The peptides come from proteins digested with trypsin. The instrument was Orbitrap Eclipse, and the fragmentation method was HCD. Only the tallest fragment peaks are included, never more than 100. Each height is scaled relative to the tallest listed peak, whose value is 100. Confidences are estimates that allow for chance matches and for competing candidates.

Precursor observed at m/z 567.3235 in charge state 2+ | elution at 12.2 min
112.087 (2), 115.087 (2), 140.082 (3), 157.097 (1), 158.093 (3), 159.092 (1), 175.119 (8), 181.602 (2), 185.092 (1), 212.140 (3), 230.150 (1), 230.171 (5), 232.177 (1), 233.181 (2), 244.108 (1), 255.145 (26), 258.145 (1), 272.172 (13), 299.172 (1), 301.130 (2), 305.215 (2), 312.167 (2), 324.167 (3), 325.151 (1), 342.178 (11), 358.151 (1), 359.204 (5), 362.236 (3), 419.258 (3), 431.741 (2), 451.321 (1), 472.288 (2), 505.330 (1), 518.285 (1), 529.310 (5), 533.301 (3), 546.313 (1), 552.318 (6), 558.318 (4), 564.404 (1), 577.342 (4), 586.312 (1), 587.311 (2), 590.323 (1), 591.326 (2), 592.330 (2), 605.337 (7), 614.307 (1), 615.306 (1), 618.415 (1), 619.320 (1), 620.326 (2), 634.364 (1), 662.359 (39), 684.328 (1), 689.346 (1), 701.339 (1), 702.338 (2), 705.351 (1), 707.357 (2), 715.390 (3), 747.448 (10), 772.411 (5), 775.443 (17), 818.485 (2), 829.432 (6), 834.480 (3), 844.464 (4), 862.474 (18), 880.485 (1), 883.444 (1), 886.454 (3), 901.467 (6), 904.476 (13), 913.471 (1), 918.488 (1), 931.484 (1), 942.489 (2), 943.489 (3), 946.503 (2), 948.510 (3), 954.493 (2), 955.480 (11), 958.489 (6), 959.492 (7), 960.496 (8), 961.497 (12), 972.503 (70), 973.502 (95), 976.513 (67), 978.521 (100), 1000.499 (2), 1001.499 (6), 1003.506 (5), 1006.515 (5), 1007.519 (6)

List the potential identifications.
(tmtpro)-GGWGISPR, probability 99%

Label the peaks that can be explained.
112.087 is imm. R-NH3, 158.093 is y1-NH3, 159.092 is imm. W, 175.119 is y1, 255.145 is y2-NH3, 258.145 is int GIS, 272.172 is y2, 301.130 is int GWG, 305.215 is tag ion, 342.178 is y3-NH3, 359.204 is y3, 362.236 is b1, 419.258 is b2, 472.288 is y4, 529.310 is y5, 558.318 is precursor-H2O^2+, 577.342 is a3, 605.337 is b3, 634.364 is a4, 662.359 is b4, 715.390 is y6, 747.448 is a5, 772.411 is y7, 775.443 is b5, 834.480 is a6, 844.464 is b6-H2O, 862.474 is b6

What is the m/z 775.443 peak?
The peak at m/z 775.443 is assigned to b5, which represents the first 5 residues (GGWGI), charge 1+.

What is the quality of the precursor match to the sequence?
Theory gives m/z 567.3230; the error is then +0.9 ppm.

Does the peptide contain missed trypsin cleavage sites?
None were missed.